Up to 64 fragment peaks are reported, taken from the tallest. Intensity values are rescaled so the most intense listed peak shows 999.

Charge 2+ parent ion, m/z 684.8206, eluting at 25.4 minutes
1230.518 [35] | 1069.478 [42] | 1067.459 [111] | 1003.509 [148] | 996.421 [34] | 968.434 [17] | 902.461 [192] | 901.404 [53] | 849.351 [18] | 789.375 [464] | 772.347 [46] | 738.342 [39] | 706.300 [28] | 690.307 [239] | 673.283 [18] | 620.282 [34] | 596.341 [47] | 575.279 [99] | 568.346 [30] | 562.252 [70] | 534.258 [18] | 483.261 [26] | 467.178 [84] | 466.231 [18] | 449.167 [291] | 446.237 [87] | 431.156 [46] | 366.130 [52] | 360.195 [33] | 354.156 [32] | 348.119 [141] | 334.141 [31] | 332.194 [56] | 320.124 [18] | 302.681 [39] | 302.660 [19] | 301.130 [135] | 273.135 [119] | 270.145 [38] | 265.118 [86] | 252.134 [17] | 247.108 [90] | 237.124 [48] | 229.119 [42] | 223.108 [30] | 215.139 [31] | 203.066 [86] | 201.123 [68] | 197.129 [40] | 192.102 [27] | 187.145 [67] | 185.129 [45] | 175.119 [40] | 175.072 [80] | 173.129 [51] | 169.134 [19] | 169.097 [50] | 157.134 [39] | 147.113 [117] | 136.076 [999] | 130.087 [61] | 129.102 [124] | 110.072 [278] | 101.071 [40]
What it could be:
1. DSYTIVDENGQK [99%]
Mods: none; Molecular formula: C57H89N15O24; Monoisotopic mass: 1367.6205 Da; Bonds covered: 9 of 11; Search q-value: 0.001; Observed mass: 1367.627 Da
Ions assigned:
147.113: y1
332.194: y3
446.237: y4
575.279: y5
690.307: y6
789.375: y7
902.461: y8
1003.509: y9
203.066: b2
366.130: b3
467.178: b4
129.102: y1-H2O
130.087: y1-NH3
673.283: y6-NH3
772.347: y7-NH3
348.119: b3-H2O
449.167: b4-H2O
562.252: b5-H2O
175.072: a2
187.145: int TI-CO
197.129: int TI-H2O
215.139: int TI
237.124: int YT-CO
247.108: int YT-H2O
265.118: int YT
101.071: Q immonium
136.076: Y immonium

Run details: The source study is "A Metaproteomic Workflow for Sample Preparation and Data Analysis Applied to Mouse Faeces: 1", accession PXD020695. Conditions of this sample: organism: mouse gut metagenome; material: faeces. Proteins were subjected to digestion with trypsin. Mass spectrometer: Q Exactive HF. Fragmentation method: HCD.